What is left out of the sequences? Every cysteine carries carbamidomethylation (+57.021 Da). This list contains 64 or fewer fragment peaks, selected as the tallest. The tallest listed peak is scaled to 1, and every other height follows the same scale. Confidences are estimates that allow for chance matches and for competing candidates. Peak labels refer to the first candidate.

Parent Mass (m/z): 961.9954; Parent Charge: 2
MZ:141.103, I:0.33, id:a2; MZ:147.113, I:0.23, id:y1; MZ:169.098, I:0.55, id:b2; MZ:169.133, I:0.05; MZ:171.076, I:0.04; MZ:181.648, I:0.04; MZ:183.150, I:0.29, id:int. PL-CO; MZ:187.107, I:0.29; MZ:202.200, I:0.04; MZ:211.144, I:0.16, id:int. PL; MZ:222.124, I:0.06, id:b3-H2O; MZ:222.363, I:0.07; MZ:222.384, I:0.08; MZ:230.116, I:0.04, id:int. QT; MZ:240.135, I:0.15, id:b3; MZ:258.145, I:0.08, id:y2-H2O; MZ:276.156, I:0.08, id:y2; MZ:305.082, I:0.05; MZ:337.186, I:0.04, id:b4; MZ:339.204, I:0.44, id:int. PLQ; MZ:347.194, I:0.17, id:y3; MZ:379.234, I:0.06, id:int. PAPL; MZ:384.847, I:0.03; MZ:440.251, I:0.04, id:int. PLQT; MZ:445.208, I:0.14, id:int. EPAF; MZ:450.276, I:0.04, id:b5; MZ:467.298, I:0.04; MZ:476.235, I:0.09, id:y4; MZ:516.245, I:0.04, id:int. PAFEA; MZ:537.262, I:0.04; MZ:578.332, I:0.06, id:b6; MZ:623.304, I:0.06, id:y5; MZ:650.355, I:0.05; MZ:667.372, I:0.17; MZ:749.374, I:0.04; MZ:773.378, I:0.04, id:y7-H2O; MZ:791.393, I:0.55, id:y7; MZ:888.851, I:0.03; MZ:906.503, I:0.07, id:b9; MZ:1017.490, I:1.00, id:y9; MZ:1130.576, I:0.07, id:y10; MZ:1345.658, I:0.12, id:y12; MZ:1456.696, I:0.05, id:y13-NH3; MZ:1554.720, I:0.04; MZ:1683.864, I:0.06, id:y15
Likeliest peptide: APAPLQTNLPEPAFEAEK (secure)
Modified residues: none | Chemical formula: C87H135N21O28 | Precursor mass error: -1.2 ppm | Intensity explained: 82% | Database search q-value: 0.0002 | Species: Sordaria macrospora | Measured neutral mass: 1921.976 Da

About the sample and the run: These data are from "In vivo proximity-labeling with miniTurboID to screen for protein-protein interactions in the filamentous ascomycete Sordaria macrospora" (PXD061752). This sample is of Sordaria macrospora origin. Experimental condition: material: mycelium, biotin affinity-enriched proteins; medium: Biomalt maize medium. Proteins were digested with trypsin. For these measurements the instrument was Q Exactive HF. The software merged each recognised isotope cluster into one peak at charge 1.